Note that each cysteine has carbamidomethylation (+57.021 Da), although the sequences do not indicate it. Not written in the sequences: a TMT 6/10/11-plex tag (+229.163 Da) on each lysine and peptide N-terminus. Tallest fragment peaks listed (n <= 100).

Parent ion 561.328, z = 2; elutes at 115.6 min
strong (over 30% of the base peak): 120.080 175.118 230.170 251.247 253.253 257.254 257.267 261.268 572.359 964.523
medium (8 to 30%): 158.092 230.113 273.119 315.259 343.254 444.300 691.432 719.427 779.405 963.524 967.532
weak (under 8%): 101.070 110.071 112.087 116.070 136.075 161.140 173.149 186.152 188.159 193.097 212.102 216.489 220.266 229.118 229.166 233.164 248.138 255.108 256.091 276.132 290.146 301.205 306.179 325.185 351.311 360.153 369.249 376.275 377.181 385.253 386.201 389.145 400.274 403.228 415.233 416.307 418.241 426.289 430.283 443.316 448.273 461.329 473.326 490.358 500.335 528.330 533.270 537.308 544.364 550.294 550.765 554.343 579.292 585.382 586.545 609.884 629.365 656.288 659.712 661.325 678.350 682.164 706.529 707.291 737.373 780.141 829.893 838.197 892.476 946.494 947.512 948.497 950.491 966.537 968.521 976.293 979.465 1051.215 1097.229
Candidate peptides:
1. LTQFIDR 0.98
Mods: only the fixed ones; Monoisotopic mass: 1120.6443 Da; Explained intensity: 38%; Observed mass: 1120.641 Da
Assignments: [(101.070, "Imm-Q"), (112.087, "Imm-R-NH3"), (120.080, "Imm-F"), (158.092, "y1-NH3"), (175.118, "y1"), (230.170, "intact tag"), (273.119, "y2-NH3"), (290.146, "y2"), (315.259, "a1"), (343.254, "b1"), (377.181, "internal-TQF"), (386.201, "y3-NH3"), (403.228, "y3"), (416.307, "a2"), (426.289, "b2-H2O"), (444.300, "b2"), (533.270, "y4-NH3"), (544.364, "a3"), (550.294, "y4"), (572.359, "b3"), (661.325, "y5-NH3"), (678.350, "y5"), (691.432, "a4"), (719.427, "b4"), (779.405, "y6")]

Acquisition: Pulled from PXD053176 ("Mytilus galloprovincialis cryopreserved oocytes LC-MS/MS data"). organism=Mytilus galloprovincialis. Sample details: material: oocytes; multiplexed conditions: seawater control, DMSO 1.5 M, ethylene glycol 1.5 M, each cryoprotectant with flash freezing or monitored slow freezing; fraction: 5. Digest: trypsin. Mass spectrometer used: LTQ Orbitrap Elite.